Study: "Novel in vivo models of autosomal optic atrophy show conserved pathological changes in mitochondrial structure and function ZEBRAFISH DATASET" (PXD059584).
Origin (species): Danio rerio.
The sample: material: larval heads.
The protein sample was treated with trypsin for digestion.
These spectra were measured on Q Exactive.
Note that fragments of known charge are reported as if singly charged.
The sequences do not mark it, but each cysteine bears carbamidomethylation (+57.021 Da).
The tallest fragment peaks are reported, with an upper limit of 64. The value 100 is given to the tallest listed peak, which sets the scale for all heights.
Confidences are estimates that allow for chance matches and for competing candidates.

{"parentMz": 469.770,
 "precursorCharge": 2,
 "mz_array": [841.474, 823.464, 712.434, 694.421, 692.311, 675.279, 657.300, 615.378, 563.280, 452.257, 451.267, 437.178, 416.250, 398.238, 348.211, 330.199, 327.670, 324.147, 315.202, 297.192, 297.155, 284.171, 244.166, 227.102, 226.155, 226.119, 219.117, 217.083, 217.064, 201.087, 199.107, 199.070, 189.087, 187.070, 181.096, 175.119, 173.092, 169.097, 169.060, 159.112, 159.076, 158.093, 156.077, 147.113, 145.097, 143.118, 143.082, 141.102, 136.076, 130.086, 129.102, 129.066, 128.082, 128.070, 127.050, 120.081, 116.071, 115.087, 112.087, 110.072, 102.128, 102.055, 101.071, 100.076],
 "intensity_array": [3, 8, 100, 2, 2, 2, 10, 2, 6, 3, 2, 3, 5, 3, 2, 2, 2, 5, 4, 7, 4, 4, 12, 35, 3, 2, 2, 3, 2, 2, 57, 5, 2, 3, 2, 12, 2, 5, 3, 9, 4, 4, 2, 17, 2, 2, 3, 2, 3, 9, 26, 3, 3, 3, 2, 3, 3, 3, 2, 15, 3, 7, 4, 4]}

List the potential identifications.
PEPAKTAPK
Estimated confidence: 0.99
Other possibilities: n/a

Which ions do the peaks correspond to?
147.113 (y1) | 244.166 (y2) | 315.202 (y3) | 416.250 (y4) | 615.378 (y6) | 712.434 (y7) | 841.474 (y8) | 227.102 (b2) | 129.102 (y1-H2O) | 130.086 (y1-NH3) | 226.155 (y2-H2O) | 297.192 (y3-H2O) | 398.238 (y4-H2O) | 694.421 (y7-H2O) | 348.211 (y7-NH3 2+) | 823.464 (y8-H2O) | 199.107 (a2) | 141.102 (internal PA-CO) | 145.097 (internal TA-CO) | 169.097 (internal PA) | 173.092 (internal TA) | 102.055 (E immonium)